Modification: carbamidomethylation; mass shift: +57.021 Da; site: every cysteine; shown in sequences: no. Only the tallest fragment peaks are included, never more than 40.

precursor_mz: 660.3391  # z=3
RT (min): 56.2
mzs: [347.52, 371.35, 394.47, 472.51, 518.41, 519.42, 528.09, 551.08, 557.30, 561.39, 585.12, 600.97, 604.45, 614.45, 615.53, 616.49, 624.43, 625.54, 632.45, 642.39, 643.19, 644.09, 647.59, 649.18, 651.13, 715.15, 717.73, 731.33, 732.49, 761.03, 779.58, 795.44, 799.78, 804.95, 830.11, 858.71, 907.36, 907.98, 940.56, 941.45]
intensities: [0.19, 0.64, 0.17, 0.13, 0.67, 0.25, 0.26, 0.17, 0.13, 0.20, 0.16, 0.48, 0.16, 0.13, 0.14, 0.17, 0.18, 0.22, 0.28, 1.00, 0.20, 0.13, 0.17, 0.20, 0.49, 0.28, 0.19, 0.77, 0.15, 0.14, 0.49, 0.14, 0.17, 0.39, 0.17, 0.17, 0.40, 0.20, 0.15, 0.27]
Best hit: W(+31.99)KDPDAITIQNFFPVR (confidence 35%)
Peaks accounted for: 371.35 y3 | 518.41 y4 | 519.42 y4+i | 528.09 b9-H2O²⁺ | 561.39 y9²⁺ | 600.97 b10²⁺ | 649.18 b11-H2O²⁺ | 731.33 b12²⁺ | 779.58 y6 | 804.95 b13²⁺ | 858.71 b7 | 907.36 y7

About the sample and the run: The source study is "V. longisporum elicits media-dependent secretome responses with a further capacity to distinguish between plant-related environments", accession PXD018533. Sample organism: Verticillium longisporum. Sample conditions: strain: Vl43; material: culture supernatant (exoproteome); medium: simulated xylem medium; time: 4 days in test medium after 4 days pre-culture. Peptides were generated by digestion with trypsin. Fragmentation by CID; spectra measured on LTQ Orbitrap Velos. MS2 resolution: low (0.5 m/z tolerance).